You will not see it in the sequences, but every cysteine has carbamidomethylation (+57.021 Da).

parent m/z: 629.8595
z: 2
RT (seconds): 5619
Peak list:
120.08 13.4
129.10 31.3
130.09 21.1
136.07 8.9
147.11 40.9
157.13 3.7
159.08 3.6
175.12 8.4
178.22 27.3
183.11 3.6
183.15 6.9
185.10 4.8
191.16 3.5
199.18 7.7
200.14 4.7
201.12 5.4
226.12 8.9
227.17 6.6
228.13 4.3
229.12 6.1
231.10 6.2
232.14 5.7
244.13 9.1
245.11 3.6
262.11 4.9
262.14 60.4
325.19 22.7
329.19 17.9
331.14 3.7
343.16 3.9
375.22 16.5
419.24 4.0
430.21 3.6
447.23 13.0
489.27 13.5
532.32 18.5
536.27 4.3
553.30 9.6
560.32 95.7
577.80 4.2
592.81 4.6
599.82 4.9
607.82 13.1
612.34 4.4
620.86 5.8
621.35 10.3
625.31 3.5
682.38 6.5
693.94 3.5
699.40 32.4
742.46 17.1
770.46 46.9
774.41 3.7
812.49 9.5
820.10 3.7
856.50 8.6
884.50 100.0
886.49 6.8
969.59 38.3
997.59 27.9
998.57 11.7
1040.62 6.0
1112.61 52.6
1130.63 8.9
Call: (fo)-RYVLPLNIDK, high
Modifications: formylation on the N-terminus
Molecular formula: C58H95N15O16
Theoretical neutral mass: 1257.7081 Da
Precursor error: -2.9 ppm
Explained intensity: 80%
Bonds covered: 8 of 9
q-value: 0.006
Protein match: Retinoid isomerohydrolase (RPE65, Q16518)
Species: Homo sapiens
Measured neutral mass: 1257.704 Da
Order not shown by the fragments: Y2-V3
Ion assignments:
129.10 y1-H2O
130.09 y1-NH3
136.07 Y immonium
147.11 y1
185.10 b1
200.14 internal LN-CO
201.12 internal ID-CO
228.13 internal LN
229.12 internal ID
244.13 y2-H2O
245.11 y2-NH3
262.14 y2
325.19 internal PLN
329.19 b5 2+
331.14 b2-NH3
343.16 internal NID
375.22 y3
419.24 a3
430.21 b3-NH3
447.23 b3
489.27 y4
532.32 a4
553.30 internal PLNID
560.32 b4
620.86 parent-H2O 2+
621.35 parent-NH3 2+
682.38 y6-NH3
699.40 y6
742.46 a6
770.46 b6
812.49 y7
856.50 a7
884.50 b7
969.59 a8
997.59 b8
1112.61 b9

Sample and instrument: Sample organism: Homo sapiens. The sample: material: retinal pigment epithelium, organelle-enriched fraction; clinical group: early AMD (Minnesota Grading System stage 2). Cleavage enzyme: trypsin. The mass spectrometer was Orbitrap Fusion Lumos.